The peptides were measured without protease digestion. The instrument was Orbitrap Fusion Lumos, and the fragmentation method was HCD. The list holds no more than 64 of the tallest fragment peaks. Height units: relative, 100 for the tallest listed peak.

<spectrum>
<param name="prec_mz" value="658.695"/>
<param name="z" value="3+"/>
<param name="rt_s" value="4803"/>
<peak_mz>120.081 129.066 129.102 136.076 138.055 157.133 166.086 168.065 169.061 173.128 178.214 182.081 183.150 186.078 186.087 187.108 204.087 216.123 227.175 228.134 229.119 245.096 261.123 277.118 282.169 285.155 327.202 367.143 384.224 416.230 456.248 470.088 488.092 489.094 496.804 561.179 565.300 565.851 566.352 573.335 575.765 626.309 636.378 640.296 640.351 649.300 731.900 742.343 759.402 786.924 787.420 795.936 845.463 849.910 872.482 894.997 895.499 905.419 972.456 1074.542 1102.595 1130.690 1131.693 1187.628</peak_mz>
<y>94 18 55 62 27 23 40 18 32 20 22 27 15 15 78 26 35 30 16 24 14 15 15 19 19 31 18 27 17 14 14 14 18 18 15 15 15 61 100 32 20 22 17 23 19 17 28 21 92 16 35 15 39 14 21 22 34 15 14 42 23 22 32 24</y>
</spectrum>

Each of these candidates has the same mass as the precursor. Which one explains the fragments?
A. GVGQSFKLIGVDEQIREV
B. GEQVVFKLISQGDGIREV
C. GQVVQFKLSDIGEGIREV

Selected: C, GQVVQFKLSDIGEGIREV. In terms of matched b and y ions, the counts are 0 for A, 1 for B and 13 for C.

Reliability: confident
Fragment matches:
Imm-F	120.081
b2-NH3	169.061
b2	186.087
y2-H2O	229.119
b3	285.155
internal QVV	327.202
b4	384.224
y5	573.335
y13++	731.900
y7	759.402
y14-H2O++	786.924
y14-NH3++	787.420
y14++	795.936
y15++	845.463
y8	872.482
y16++	894.997
y16++ isotope	895.499
y10	1074.542
b10	1102.595
y11	1187.628